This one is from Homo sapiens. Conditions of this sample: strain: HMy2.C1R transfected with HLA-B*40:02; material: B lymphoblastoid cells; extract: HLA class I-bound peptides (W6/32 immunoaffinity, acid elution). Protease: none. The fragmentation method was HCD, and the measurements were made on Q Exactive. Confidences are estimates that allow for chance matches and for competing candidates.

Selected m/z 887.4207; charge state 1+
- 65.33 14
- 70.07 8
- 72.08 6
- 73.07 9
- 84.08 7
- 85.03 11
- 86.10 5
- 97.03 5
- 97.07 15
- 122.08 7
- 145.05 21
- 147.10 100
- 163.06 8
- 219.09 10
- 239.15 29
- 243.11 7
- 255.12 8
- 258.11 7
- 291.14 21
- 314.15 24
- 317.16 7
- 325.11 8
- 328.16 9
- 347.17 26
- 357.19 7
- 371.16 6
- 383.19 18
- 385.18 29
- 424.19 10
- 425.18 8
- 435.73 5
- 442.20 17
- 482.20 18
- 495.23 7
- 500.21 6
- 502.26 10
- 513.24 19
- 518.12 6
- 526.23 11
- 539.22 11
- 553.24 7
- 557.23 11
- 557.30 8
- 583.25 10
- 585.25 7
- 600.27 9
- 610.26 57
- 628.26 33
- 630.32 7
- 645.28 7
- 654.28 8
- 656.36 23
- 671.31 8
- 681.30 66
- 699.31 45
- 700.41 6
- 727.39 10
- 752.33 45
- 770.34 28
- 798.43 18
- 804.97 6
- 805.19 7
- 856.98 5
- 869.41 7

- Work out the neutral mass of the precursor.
  Using (m/z − 1.00728) × 1, the mass is 886.413 Da.

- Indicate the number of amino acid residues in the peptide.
  Residue count: 12.

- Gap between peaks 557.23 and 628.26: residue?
  Gap of 71.03 observed, consistent with residue mass 71.04 for alanine (A).

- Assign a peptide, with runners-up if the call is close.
  GEAGAGGGAAAV
Certainty: confident

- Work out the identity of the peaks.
  502.26 -> y7; 630.32 -> y9; 258.11 -> b3; 500.21 -> b7; 557.23 -> b8; 628.26 -> b9; 699.31 -> b10; 770.34 -> b11; 425.18 -> b6-H2O; 482.20 -> b7-H2O; 539.22 -> b8-H2O; 610.26 -> b9-H2O; 681.30 -> b10-H2O; 752.33 -> b11-H2O; 600.27 -> a9; 869.41 -> precursor-H2O; 243.11 -> GAGG internal; 72.08 -> imm V

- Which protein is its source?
  Myc-associated zinc finger protein (MAZ, P56270), residues 249 to 260.

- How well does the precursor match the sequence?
  Calculation gives m/z 887.4217, hence an error of -1.2 ppm.

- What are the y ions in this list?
  y7 and y9.

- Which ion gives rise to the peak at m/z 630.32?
  Ion y9 is the peak at m/z 630.32: the last 9 residues (GAGGGAAAV), charge 1+.